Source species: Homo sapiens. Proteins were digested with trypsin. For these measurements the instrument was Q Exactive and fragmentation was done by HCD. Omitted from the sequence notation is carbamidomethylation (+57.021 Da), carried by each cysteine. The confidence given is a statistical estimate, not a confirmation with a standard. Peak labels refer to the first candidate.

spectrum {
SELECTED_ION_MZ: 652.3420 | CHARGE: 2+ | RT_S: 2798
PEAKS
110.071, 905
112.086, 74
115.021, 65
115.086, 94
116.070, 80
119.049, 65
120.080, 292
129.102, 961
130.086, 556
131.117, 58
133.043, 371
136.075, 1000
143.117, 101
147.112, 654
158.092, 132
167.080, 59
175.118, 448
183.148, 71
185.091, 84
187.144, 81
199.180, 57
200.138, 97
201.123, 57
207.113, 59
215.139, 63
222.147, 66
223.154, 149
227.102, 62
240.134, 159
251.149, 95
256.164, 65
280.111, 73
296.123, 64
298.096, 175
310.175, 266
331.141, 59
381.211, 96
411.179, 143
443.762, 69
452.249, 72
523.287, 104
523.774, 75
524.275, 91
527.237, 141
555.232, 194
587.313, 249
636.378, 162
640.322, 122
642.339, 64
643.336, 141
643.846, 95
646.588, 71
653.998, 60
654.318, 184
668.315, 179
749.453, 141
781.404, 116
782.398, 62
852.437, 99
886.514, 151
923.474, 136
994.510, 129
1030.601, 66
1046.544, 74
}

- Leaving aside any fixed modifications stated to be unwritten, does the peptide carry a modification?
  None.

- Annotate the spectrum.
  y1 147.112 | y2 310.175 | y3 381.211 | y4 452.249 | y5 523.287 | y6 636.378 | y7 749.453 | y8 886.514 | y8++ 443.762 | y9 1046.544 | y9++ 523.774 | b5 555.232 | b6 668.315 | b7 781.404 | b8 852.437 | b9 923.474 | b10 994.510 | y1-H2O 129.102 | y1-NH3 130.086 | b3-H2O 240.134 | a5 527.237 | a6 640.322 | precursor-H2O++ 643.336 | internal SL 201.123 | internal HI-CO 223.154 | internal HI 251.149 | internal LAA 256.164 | internal CH 298.096 | internal LCH 411.179 | H immonium 110.071 | C(cam) immonium 133.043 | Y immonium 136.075 | y9++ isotope 524.275

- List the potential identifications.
  GSLCHILAAAYK
Assignment confidence: confident, 99%
Other possibilities: none